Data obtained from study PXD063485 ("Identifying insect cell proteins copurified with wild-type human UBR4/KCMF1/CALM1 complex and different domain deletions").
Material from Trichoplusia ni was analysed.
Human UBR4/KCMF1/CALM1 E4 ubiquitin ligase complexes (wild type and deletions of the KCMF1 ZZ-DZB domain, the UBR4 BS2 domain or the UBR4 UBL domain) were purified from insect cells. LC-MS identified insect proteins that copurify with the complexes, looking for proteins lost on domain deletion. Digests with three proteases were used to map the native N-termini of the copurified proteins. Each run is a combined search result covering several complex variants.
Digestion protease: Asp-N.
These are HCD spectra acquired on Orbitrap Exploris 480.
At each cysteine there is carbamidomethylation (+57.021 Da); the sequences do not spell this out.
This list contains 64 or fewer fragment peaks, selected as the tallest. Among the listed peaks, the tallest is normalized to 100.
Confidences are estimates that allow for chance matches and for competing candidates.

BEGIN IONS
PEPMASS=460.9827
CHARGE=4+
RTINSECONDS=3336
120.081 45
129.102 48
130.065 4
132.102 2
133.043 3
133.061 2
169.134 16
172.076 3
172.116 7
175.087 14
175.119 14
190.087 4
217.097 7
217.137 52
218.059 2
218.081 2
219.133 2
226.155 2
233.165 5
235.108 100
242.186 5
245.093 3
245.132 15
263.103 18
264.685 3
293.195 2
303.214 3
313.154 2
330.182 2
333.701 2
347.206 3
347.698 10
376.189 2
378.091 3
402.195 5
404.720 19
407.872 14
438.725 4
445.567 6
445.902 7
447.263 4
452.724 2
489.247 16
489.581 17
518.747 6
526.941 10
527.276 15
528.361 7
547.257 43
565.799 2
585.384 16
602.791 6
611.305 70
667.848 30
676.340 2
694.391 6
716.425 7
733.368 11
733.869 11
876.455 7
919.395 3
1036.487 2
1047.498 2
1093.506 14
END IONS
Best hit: DFIMIKGCCMGPKKR
Certainty: near certain
Molecular formula: C78H133N23O20S4
Calculated monoisotopic mass: 1839.8980 Da
Error: +2.0 ppm
Explained intensity: 76%
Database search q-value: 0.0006
Source protein: 60S ribosomal protein L3 (LOC113506956, A0A7E5WYP5)
Neutral mass: 1839.902 Da
Peptide ends: one end was not made by the enzyme
Order not fixed by the main ion series: D1-F2, P12-K13
Peaks accounted for: imm F (120.081), imm C(cam) (133.043), y1 (175.119), int(IM-CO) (217.137), int(GC) (218.059), int(PK) (226.155), a2 (235.108), int(IK) (242.186), b2-H2O (245.093), int(IM) (245.132), b2 (263.103), y4++ (264.685), y5++ (293.195), y2 (303.214), b3 (376.189), int(GCC) (378.091), y10+++ (407.872), y11+++ (445.567), y11+++ isotope (445.902), y12+++ (489.247), y12+++ isotope (489.581), y8++ (518.747), y13+++ (526.941), y13+++ isotope (527.276), y4 (528.361), y9++ (547.257), y5 (585.384), y10-NH3++ (602.791), y10++ (611.305), y11++ (667.848), y6 (716.425), y12++ (733.368), y12++ isotope (733.869), y7 (876.455), y8 (1036.487), y9 (1093.506)